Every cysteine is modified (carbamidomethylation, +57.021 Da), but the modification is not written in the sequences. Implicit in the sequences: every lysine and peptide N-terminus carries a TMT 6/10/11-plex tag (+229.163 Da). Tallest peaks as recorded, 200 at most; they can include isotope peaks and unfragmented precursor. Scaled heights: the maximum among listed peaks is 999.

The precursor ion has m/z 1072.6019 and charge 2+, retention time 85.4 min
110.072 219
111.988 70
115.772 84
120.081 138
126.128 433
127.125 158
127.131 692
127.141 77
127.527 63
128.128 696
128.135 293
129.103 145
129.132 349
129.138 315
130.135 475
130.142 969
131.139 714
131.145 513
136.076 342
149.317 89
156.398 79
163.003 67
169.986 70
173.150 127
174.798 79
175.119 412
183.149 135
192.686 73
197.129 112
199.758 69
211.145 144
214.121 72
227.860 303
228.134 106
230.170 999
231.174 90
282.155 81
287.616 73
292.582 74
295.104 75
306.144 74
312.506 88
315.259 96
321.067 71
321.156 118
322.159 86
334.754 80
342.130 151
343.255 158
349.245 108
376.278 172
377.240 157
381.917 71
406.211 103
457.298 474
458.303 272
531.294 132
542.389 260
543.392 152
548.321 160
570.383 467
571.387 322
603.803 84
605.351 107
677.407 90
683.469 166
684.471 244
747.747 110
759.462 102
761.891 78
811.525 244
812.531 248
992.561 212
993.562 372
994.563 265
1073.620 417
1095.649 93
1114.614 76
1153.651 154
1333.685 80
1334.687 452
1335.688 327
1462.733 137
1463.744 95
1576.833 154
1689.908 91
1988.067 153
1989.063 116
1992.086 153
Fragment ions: 126.13 reporter | 127.13 reporter | 127.13 reporter | 128.13 reporter | 128.14 reporter | 129.13 reporter | 129.14 reporter | 130.14 reporter | 130.14 reporter | 131.14 reporter | 131.15 reporter | 136.08 imm(Y) | 175.12 y1 | 230.17 tag ion | 231.17 tag ion M+1 | 315.26 a1 | 321.16 y2-NH3 | 342.13 int(PED) | 343.26 b1 | 457.30 b2 | 458.30 b2 M+1 | 531.29 y4-NH3 | 542.39 a3 | 543.39 a3 M+1 | 548.32 y4 | 570.38 b3 | 571.39 b3 M+1 | 683.47 b4 | 811.53 b5 | 812.53 b5 M+1 | 992.56 y8 | 1333.69 y11
Suggested sequence: LNLIQPEDYAPIPIYR
Est. probability: 0.99
Competing matches: none close
Molecular formula: C98[13C]4H159N22[15N]O27; Theoretical neutral mass: 2143.1880 Da; Mass error: +0.6 ppm; Explained intensity: 60%; Bond coverage: 8 of 15; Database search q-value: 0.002; Protein's organism: Drosophila melanogaster; Order not shown by the fragments: P6-D8, Y9-I12, P13-Y15

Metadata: Sample organism: Drosophila melanogaster. Recorded for this sample: extract: iPOND streptavidin pull-down of EdU-labelled nascent chromatin; multiplexed conditions: EdU pulse and thymidine chase replicates. Proteins were cut into peptides with trypsin. The spectra were recorded with HCD fragmentation.